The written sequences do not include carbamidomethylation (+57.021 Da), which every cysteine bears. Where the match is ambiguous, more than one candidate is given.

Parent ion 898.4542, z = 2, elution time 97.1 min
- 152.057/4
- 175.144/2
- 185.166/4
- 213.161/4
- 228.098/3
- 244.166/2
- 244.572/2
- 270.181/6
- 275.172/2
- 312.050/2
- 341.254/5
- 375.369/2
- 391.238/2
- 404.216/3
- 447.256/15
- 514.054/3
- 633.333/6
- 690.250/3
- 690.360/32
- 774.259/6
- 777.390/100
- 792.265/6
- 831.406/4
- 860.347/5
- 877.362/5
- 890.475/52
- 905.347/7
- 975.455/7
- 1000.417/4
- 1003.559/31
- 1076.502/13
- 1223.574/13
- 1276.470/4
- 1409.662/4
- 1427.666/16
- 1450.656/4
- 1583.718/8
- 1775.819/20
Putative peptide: LVGVGFFTSGGNGAQEAGK [0.99]
Modified residues: none | Precursor mass error: +2.1 ppm | Bond coverage: 9 of 18 | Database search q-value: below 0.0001
Peak identities:
185.166 → a2
213.161 → b2
270.181 → b3
275.172 → y3
404.216 → y4
831.406 → y9
890.475 → b9-H2O
975.455 → y11
1076.502 → y12
1223.574 → y13
1409.662 → y15-H2O
1427.666 → y15

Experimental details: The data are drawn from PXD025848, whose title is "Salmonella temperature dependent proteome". Biological source: Salmonella enterica subsp. enterica serovar Typhimurium str. 14028S. Cleavage enzyme: trypsin. Instrument: Q Exactive.